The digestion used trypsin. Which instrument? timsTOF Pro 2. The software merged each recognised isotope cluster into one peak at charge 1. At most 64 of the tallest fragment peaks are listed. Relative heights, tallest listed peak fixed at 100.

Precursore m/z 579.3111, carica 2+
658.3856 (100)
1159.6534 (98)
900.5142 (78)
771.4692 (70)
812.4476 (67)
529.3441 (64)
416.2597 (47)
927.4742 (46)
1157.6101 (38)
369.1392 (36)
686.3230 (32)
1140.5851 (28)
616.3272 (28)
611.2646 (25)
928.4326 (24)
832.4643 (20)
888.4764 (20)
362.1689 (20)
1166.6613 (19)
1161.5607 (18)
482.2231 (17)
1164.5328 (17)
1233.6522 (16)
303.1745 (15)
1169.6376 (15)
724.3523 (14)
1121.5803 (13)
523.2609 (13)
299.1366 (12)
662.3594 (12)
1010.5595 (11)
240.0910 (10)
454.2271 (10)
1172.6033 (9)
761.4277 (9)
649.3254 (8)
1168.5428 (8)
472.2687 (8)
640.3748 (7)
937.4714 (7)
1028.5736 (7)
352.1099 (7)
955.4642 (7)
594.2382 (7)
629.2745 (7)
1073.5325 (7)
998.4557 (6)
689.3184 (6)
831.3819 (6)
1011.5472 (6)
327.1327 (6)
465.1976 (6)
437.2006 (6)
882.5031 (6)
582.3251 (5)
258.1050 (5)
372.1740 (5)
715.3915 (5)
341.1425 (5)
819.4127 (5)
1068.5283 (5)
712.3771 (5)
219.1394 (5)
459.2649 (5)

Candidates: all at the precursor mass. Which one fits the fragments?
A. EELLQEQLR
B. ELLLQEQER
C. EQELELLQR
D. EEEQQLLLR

The answer is EQELELLQR, option C. A count of matched b and y ions gives 3 for A, 2 for B, 9 for C and 1 for D.

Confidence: 99%
Peak annotations: b(2)+ = 258.1050; y(2)+ = 303.1745; b(3)-H2O+ = 369.1392; internal-ELE = 372.1740; y(3)+ = 416.2597; b(4)-H2O+ = 482.2231; y(4)+ = 529.3441; b(5)-H2O+ = 611.2646; b(5)+ = 629.2745; y(5)-H2O+ = 640.3748; y(5)+ = 658.3856; b(6)-H2O+ = 724.3523; y(6)+ = 771.4692; y(7)-H2O+ = 882.5031; y(7)+ = 900.5142; y(8)-H2O+ = 1010.5595; y(8)-NH3+ = 1011.5472; y(8)+ = 1028.5736; prec+ = 1157.6101